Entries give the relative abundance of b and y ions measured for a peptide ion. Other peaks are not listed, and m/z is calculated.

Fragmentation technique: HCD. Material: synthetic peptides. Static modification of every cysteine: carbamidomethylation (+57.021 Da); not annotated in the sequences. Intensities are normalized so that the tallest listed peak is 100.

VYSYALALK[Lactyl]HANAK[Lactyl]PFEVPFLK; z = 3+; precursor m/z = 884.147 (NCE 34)
147.113 → 17.3 [y1]
260.197 → 27.6 [y2]
263.139 → 26.4 [b2]
350.171 → 11.1 [b3]
407.265 → 4.2 [y3]
488.779 → 9.5 [y8(2+)]
504.318 → 100.0 [y4]
584.271 → 4.2 [b5]
603.386 → 15.5 [y5]
732.429 → 8.8 [y6]
785.425 → 10.3 [y13(2+)]
879.497 → 4.8 [y7]
886.473 → 4.3 [b15(2+)]
976.550 → 61.4 [y8]
977.543 → 42.3 [y16(2+)]
1069.604 → 3.6 [y18(2+)]
1176.666 → 9.3 [y9]
1194.652 → 8.0 [y20(2+)]
1196.123 → 6.0 [b20(2+)]
1218.652 → 3.3 [b10]
1247.703 → 4.2 [y10]
1289.689 → 3.3 [b11]
1361.746 → 9.5 [y11]
1432.783 → 8.6 [y12]
1474.769 → 5.8 [b13]
1569.842 → 9.6 [y13]
1769.958 → 4.1 [y14]

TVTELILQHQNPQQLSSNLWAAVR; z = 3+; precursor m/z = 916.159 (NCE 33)
175.119 → 72.2 [y1]
201.123 → 48.7 [b2]
274.187 → 13.5 [y2]
302.171 → 14.2 [b3]
345.224 → 26.9 [y3]
416.262 → 16.4 [y4]
431.214 → 14.1 [b4]
602.341 → 25.2 [y5]
916.500 → 30.0 [y8]
1003.532 → 100.0 [y9]
1016.527 → 21.8 [b18(2+)]
1116.616 → 56.0 [y10]
1244.675 → 50.8 [y11]
1277.685 → 39.2 [b11]
1469.786 → 21.5 [y13]

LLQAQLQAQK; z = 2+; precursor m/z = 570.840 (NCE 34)
147.113 → 39.5 [y1]
227.175 → 36.7 [b2]
275.171 → 21.2 [y2]
294.179 → 1.3 [y5(2+)]
346.208 → 47.6 [y3]
355.234 → 22.9 [b3]
426.271 → 9.6 [b4]
457.756 → 1.9 [y8(2+)]
474.267 → 32.2 [y4]
554.330 → 4.0 [b5]
587.351 → 40.9 [y5]
715.410 → 34.0 [y6]
786.447 → 100.0 [y7]
914.505 → 62.1 [y8]
1027.589 → 10.6 [y9]

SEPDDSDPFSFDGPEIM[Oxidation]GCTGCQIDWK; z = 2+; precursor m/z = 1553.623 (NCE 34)
147.113 → 16.7 [y1]
217.082 → 9.4 [b2]
333.192 → 100.0 [y2]
448.219 → 55.5 [y3]
544.189 → 6.5 [b5]
561.303 → 21.1 [y4]
689.362 → 18.2 [y5]
843.300 → 7.3 [b8]
906.414 → 10.5 [y7]
990.369 → 11.6 [b9]
1882.732 → 6.7 [b17]

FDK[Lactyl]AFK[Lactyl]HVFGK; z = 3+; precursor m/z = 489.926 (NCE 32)
147.113 → 90.3 [y1]
176.105 → 1.1 [y3(2+)]
204.134 → 77.0 [y2]
263.103 → 22.9 [b2]
294.169 → 29.3 [y5(2+)]
351.203 → 100.0 [y3]
394.227 → 10.3 [y6(2+)]
441.224 → 4.6 [b6(2+)]
450.271 → 60.6 [y4]
463.219 → 51.0 [b3]
467.761 → 19.5 [y7(2+)]
503.279 → 65.7 [y8(2+)]
509.753 → 8.5 [b7(2+)]
534.256 → 29.0 [b4]
559.287 → 2.3 [b8(2+)]
587.330 → 64.3 [y5]
603.338 → 80.5 [y9(2+)]
660.851 → 65.6 [y10(2+)]
681.324 → 5.8 [b5]
787.446 → 26.8 [y6]
881.440 → 3.4 [b6]
934.515 → 51.5 [y7]
1005.552 → 41.8 [y8]
1018.499 → 4.0 [b7]
1117.568 → 12.2 [b8]

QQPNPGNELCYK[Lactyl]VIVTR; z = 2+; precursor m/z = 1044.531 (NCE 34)
175.119 → 60.4 [y1]
257.124 → 95.9 [b2]
276.167 → 64.1 [y2]
354.177 → 15.4 [b3]
375.235 → 95.5 [y3]
488.319 → 100.0 [y4]
587.388 → 64.7 [y5]
787.504 → 63.3 [y6]
950.567 → 79.2 [y7]
1523.789 → 47.9 [y12]

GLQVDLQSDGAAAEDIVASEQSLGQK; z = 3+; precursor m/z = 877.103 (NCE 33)
147.113 → 30.2 [y1]
299.171 → 45.4 [b3]
332.193 → 27.0 [y3]
513.267 → 21.5 [b5]
532.309 → 21.9 [y5]
876.442 → 63.4 [y8]
947.479 → 100.0 [y9]
1046.548 → 50.0 [y10]

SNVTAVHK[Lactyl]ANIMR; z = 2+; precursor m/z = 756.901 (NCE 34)
175.119 → 16.4 [y1]
202.082 → 68.7 [b2]
301.151 → 18.5 [b3]
306.159 → 6.7 [y2]
402.198 → 10.4 [b4]
419.243 → 4.1 [y3]
471.253 → 30.2 [y7(2+)]
473.235 → 11.9 [b5]
520.787 → 6.8 [y8(2+)]
533.286 → 8.2 [y4]
556.306 → 8.8 [y9(2+)]
572.304 → 5.3 [b6]
604.324 → 28.4 [y5]
604.325 → 28.4 [b11(2+)]
606.830 → 20.3 [y10(2+)]
656.364 → 8.5 [y11(2+)]
709.363 → 5.0 [b7]
804.440 → 50.9 [y6]
909.479 → 5.2 [b8]
941.499 → 100.0 [y7]
980.516 → 2.5 [b9]
1040.567 → 48.8 [y8]
1094.559 → 5.4 [b10]
1111.604 → 47.7 [y9]
1207.643 → 1.9 [b11]
1212.652 → 51.3 [y10]
1311.720 → 6.4 [y11]
1338.683 → 1.2 [b12]

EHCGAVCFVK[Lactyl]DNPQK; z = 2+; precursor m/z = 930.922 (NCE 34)
147.113 → 10.5 [y1]
267.109 → 100.0 [b2]
372.224 → 42.6 [y3]
484.161 → 29.9 [b4]
486.267 → 30.0 [y4]
601.294 → 18.8 [y5]
801.410 → 31.0 [y6]
1047.547 → 13.2 [y8]

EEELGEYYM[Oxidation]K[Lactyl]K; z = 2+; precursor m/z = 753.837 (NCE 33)
147.113 → 32.2 [y1]
259.092 → 67.4 [b2]
347.229 → 46.7 [y2]
388.135 → 31.3 [b3]
494.264 → 36.4 [y3]
657.328 → 33.7 [y4]
820.391 → 65.8 [y5]
949.434 → 21.5 [y6]
1006.455 → 100.0 [y7]
1119.539 → 27.6 [y8]
1248.582 → 13.1 [y9]